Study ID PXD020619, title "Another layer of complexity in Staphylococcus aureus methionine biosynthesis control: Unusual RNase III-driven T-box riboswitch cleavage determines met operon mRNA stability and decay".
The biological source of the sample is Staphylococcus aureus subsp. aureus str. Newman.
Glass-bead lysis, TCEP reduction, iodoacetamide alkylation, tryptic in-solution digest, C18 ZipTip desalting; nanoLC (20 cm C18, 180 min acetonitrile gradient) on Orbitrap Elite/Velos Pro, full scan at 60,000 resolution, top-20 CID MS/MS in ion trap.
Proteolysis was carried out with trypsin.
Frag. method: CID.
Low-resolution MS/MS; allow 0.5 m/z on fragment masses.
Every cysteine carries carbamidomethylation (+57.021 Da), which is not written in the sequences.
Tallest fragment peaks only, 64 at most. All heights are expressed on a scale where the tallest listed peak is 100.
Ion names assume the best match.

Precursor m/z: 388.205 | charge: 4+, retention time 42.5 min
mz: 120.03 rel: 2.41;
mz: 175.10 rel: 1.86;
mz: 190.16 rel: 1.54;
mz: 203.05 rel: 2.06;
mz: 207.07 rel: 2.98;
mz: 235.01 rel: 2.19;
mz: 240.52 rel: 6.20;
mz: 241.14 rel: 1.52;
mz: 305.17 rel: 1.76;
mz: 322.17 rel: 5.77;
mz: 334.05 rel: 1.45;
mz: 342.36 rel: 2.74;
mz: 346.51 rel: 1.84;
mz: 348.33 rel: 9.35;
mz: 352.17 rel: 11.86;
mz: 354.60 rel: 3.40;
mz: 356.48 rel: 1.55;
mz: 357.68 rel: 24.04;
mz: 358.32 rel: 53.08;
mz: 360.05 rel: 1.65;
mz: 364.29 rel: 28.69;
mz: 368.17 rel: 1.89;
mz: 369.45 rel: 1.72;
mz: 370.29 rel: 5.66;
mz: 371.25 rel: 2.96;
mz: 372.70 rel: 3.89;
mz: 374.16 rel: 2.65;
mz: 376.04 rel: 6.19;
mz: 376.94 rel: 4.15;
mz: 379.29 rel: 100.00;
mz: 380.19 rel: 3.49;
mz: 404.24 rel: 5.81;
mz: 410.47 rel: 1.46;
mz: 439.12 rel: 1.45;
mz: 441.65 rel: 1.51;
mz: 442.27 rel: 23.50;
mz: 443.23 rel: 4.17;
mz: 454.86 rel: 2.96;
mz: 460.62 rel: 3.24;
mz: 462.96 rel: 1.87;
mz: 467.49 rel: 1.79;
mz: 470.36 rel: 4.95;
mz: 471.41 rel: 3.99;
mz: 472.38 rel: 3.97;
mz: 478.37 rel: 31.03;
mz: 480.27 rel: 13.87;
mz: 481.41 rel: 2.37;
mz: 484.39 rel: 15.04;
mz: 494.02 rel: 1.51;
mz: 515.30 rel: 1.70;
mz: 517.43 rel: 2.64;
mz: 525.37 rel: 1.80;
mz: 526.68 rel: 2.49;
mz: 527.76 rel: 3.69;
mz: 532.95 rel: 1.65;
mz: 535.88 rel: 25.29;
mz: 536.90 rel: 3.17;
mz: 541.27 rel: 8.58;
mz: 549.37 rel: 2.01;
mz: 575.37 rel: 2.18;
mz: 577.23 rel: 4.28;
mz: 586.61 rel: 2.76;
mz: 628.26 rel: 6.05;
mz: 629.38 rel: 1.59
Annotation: 120.03 = immonium F, 322.17 = y2, 357.68 = b9+++, 379.29 = y3, 380.19 = y3 13C, 442.27 = b4, 443.23 = b4 13C, 478.37 = y12-H2O+++, 480.27 = y4, 481.41 = y4 13C, 484.39 = y12+++, 535.88 = b9++
Possible peptides: {"VARDEKELETGFR": "almost certain, 99%"}
Molecular formula: C66H108N20O23; Intensity explained: 51%; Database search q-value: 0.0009; Neutral mass: 1548.791 Da; Residues whose order the peaks leave open: A2-D4, E5-E9, F12-R13